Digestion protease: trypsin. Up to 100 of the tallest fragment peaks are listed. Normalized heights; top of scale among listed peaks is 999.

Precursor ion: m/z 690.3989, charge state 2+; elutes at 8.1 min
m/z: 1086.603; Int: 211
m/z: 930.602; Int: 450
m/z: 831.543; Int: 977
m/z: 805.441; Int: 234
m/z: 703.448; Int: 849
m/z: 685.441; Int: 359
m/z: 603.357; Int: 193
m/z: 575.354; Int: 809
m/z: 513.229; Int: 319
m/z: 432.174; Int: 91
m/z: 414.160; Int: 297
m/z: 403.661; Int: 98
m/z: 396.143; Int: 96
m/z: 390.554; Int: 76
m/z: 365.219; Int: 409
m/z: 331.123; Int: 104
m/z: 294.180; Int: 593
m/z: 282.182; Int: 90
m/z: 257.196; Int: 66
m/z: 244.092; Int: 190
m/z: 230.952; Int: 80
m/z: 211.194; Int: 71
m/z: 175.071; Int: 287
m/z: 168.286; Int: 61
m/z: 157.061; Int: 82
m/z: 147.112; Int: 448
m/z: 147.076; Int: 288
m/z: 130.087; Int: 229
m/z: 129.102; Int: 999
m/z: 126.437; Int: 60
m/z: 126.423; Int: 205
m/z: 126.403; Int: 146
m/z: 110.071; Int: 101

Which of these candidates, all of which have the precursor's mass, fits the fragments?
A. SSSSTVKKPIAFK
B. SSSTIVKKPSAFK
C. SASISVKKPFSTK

SSSSTVKKPIAFK, candidate A. Matched b and y ions: 11 for A, 6 for B and 1 for C.

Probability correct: 0.99
Interpreted peaks: 129.10: y1-H2O, 831.54: y7, 703.45: y6, 575.35: y5, 294.18: y2, 930.60: y8, 147.11: y1, 365.22: y3, 147.08: a2, 175.07: b2, 805.44: b8, 130.09: y1-NH3, 1086.60: b11, 603.36: y11^2, 244.09: b3-H2O, 331.12: b4-H2O, 432.17: b5-H2O, 282.18: internal PIA, 157.06: b2-H2O, 257.20: internal KK